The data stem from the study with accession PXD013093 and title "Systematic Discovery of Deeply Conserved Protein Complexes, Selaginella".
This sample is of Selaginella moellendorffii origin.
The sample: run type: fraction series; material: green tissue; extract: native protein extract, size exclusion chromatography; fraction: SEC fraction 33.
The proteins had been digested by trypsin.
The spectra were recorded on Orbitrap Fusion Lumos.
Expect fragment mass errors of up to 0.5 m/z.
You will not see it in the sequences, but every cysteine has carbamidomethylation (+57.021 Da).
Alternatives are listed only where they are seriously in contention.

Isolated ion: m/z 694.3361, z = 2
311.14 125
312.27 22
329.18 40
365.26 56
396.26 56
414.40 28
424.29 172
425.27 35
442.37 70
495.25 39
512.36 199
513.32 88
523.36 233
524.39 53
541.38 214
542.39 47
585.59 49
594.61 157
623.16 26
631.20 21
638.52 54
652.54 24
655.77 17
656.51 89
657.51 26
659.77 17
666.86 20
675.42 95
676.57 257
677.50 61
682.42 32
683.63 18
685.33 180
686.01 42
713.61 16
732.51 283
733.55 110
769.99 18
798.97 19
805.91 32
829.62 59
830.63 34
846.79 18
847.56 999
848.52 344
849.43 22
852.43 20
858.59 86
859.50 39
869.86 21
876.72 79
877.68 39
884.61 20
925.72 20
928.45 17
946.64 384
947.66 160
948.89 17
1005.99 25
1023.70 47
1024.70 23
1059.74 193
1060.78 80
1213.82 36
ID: EAQLVDGYFW[Trp->Kynurenin]R [90%]
Modified residues: oxidation to kynurenine on W10
Precursor error: +0.6 ppm
Explained intensity: 81%
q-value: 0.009
Order not shown by the fragments: E1-A2
Annotated peaks: 365.26 y2; 512.36 y3; 675.42 y4; 732.51 y5; 847.56 y6; 946.64 y7; 1059.74 y8; 594.61 y9++; 329.18 b3; 442.37 b4; 541.38 b5; 656.51 b6; 876.72 b8; 1023.70 b9; 1213.82 b10; 829.62 y6-H2O; 311.14 b3-H2O; 523.36 b5-H2O; 638.52 b6-H2O; 858.59 b8-H2O; 414.40 a4; 424.29 b4-H2O or y6++; 685.33 precursor-H2O++; 513.32 y3 M+1; 542.39 b5 M+1; 733.55 y5 M+1; 848.52 y6 M+1; 877.68 b8 M+1; 947.66 y7 M+1; 1024.70 b9 M+1; 1060.78 y8 M+1